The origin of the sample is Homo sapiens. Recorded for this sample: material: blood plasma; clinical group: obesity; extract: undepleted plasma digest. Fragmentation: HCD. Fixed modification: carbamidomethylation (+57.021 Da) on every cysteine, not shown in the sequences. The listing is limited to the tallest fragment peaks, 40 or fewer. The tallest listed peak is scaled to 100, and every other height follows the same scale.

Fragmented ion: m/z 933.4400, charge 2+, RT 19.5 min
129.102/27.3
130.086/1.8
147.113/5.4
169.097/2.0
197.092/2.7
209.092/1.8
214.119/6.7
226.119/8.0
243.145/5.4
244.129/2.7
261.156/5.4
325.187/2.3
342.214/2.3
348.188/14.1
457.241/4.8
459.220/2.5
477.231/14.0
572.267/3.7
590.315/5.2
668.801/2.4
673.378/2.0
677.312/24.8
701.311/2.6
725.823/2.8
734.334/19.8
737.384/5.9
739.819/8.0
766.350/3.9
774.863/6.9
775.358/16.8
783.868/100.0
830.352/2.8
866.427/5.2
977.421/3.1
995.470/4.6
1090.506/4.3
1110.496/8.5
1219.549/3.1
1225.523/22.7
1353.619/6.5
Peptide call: [Acetyl]-EKVNKDDEEFIESNK, probability 99%
Modifications: acetylation on the N-terminus | Formula: C79H124N20O32 | Error: -1.9 ppm | Share of listed intensity explained: 87% | Bond coverage: 13 of 14 | From protein: Ceruloplasmin (CP, P00450) | Location: 943-957 | Species: Homo sapiens | Measured neutral mass: 1864.865 Da | Residues the ladder does not order: E1-K2
Annotated peaks:
147.113: y(1)
261.156: y(2)
348.188: y(3)
477.231: y(4)
590.315: y(5)
737.384: y(6)
866.427: y(7)
995.470: y(8)
1110.496: y(9)
1225.523: y(10)
1353.619: y(11)
677.312: y(11)^2
734.334: y(12)^2
783.868: y(13)^2
129.102: y(1)-18
130.086: y(1)-17
243.145: y(2)-18
244.129: y(2)-17
459.220: y(4)-18
668.801: y(11)-17^2
725.823: y(12)-17^2
774.863: y(13)-18^2
775.358: y(13)-17^2
214.119: internal VN
342.214: internal KVN
457.241: internal VNKD